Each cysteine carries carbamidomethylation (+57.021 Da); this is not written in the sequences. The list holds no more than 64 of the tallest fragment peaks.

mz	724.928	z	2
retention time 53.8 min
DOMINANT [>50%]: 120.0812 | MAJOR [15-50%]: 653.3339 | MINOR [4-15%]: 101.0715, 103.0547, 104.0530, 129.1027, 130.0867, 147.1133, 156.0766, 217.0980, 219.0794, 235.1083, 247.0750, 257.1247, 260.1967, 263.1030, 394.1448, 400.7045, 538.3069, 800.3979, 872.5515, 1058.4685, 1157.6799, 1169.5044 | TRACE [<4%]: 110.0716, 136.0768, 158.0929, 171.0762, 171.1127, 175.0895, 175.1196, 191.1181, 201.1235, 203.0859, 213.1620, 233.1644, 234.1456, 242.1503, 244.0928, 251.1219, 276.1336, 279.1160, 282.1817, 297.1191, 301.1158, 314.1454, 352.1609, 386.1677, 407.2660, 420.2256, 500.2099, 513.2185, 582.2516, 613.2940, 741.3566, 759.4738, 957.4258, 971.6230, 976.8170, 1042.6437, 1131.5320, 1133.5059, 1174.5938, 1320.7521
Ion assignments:
mz,ion
175.1196,y1 +R
759.4738,y7
872.5515,y8 +I
971.6230,y9 +V
1042.6437,y10 +A
1157.6799,y11 +D
1320.7521,y12 +Y
158.0929,y1-NH3
136.0768,Imm-Y
Proposed peptides:
1. KYDAVITLGTVIR: 0.90
Share of listed intensity explained: 7%; Bonds covered: 7 of 12; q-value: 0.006; Protein: 6,7-dimethyl-8-ribityllumazine synthase (ribH, Q44681); Position in protein: 71-83; Organism: Bacillus amyloliquefaciens; Observed mass: 1447.841 Da; Order taken from the database: T7-I12

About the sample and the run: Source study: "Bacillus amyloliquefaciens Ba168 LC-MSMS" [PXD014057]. Taxon: Bacillus amyloliquefaciens. Enzyme used for proteolysis: trypsin. The spectra were recorded on Q Exactive.